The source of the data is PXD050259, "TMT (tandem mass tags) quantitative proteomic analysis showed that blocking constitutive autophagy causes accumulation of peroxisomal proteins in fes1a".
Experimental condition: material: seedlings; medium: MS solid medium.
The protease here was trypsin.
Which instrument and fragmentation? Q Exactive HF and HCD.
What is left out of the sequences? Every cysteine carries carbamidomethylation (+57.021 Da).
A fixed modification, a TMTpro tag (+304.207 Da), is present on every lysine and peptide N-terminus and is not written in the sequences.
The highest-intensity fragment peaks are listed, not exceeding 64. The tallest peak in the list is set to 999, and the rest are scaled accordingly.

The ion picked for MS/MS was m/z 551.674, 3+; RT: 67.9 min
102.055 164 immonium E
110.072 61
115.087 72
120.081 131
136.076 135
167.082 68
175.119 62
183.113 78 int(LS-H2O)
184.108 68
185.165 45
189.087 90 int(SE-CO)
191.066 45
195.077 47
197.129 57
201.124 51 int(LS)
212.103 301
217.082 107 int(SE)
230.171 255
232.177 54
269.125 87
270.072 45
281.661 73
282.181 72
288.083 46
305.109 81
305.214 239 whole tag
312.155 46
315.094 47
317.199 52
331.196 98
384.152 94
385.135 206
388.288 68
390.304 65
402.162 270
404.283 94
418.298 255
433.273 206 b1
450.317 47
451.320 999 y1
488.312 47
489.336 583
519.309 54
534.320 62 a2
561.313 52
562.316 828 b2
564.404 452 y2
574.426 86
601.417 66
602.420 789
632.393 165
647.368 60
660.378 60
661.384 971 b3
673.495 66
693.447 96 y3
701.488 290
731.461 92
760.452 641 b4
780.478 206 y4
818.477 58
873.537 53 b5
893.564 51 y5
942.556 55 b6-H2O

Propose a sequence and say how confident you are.
* QEVVLSELK [99%]

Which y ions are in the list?
y1, y2, y3, y4 and y5.

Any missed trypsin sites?
It has none.